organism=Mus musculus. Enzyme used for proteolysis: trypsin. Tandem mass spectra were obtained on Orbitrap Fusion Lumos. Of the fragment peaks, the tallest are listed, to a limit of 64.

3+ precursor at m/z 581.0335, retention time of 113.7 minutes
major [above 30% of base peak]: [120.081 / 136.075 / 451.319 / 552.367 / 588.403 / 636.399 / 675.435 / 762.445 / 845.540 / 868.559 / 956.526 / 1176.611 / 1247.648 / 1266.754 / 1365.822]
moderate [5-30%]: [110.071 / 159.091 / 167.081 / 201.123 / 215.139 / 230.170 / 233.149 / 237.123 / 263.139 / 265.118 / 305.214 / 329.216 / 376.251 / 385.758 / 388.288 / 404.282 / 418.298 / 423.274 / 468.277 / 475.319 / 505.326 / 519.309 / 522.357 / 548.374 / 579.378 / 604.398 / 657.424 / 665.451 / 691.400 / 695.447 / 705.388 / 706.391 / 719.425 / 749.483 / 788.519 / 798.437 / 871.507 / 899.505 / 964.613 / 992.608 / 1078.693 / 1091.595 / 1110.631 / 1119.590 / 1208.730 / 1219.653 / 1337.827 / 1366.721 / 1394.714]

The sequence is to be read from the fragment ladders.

The neutral mass is 1740.079 Da for the 3+ precursor at m/z 581.0335.

Reading the y ions from the C-terminus, with water plus a proton (19.018) as the start:
y1 451.319: +432.301 = K(+304.21)
y2 522.357: +71.038 = A
y3 579.378: +57.021 = G
y4 636.399: +57.021 = G
y5 749.483: +113.084 = L/I
From the final y ion to the full peptide (MH+): 991.60 = a stretch that the mass alone does not identify

b series, N-terminal end first, starting from the mass of a proton (1.007):
b1 404.282: +403.275 = V with the terminal +304.21
b2 475.319: +71.037 = A
b3 588.403: +113.084 = L/I
b4 675.435: +87.032 = S
b5 788.519: +113.084 = L/I
b6 845.540: +57.021 = G
b7 992.608: +147.068 = F

The match is the peptide (+304.21)-VAISLGFLGGAK(+304.21). Its calculated mass is 1740.079 Da. The steps do not tell L from I, so the letters chosen there are not shown by the ladders.

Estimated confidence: 99%
Fragment matches: 451.319 [y1] | 845.540 [b6] | 120.081 [Imm-F] | 636.399 [y4] | 675.435 [b4] | 588.403 [b3] | 657.424 [b4-H2O] | 579.378 [y3] | 305.214 [whole tag] | 475.319 [b2] | 404.282 [b1] | 992.608 [b7] | 522.357 [y2] | 788.519 [b5] | 749.483 [y5] | 505.326 [y2-NH3] | 201.123 [internal IS] | 964.613 [a7]